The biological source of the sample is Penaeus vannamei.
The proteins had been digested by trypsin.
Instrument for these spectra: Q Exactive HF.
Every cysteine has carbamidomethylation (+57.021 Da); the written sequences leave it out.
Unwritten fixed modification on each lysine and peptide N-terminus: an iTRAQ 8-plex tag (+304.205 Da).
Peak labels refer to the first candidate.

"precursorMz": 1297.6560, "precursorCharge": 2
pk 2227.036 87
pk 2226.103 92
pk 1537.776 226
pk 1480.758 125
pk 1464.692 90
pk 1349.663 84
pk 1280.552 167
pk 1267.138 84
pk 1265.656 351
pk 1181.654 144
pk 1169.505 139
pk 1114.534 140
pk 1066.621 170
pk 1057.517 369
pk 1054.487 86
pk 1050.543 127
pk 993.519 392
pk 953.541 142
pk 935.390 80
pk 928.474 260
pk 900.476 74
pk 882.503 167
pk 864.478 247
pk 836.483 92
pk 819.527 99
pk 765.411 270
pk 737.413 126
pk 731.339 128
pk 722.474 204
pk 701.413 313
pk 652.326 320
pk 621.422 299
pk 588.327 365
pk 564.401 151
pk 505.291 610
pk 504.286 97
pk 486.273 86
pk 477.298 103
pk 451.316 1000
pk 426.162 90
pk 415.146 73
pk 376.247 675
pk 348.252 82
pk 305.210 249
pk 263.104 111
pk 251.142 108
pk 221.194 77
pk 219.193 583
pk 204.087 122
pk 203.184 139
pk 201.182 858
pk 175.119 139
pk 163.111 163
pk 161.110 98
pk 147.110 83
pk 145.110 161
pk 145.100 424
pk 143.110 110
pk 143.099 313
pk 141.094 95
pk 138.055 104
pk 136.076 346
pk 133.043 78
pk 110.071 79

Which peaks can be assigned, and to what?
m/z 451.32: y1 +K
m/z 564.40: y2 +I
m/z 621.42: y3 +G
m/z 722.47: y4 +T
m/z 882.50: y5 +C
m/z 953.54: y6 +A
m/z 1066.62: y7 +L
m/z 1181.65: y8 +D
m/z 1480.76: y11 +PSD
m/z 1537.78: y12 +G
m/z 376.25: b1 +A
m/z 505.29: b2 +E
m/z 652.33: b3 +M[Oxidation]
m/z 765.41: b4 +L
m/z 928.47: b5 +Y
m/z 1057.52: b6 +E
m/z 1114.53: b7 +G
m/z 588.33: b3-64
m/z 701.41: b4-64
m/z 864.48: b5-64
m/z 993.52: b6-64
m/z 1050.54: b7-64
m/z 348.25: a1
m/z 477.30: a2
m/z 737.41: a4
m/z 900.48: a5
m/z 1265.66: precursor-64^2+
m/z 415.15: int. PSDD
m/z 133.04: imm(C(cam))
m/z 136.08: imm(Y)
m/z 305.21: cleaved tag

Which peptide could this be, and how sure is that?
AEM[Oxidation]LYEGPSDDLACTGIK
Chance of being right: 99%

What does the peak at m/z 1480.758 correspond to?
Peak m/z 1480.758 -> y11: the last 11 residues (PSDDLACTGIK), charge 1+.

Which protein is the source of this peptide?
Elongation factor 2 (C7M84_017234, A0A423SKS4), residues 357 to 374 (not unique: other genes encoding it, 2).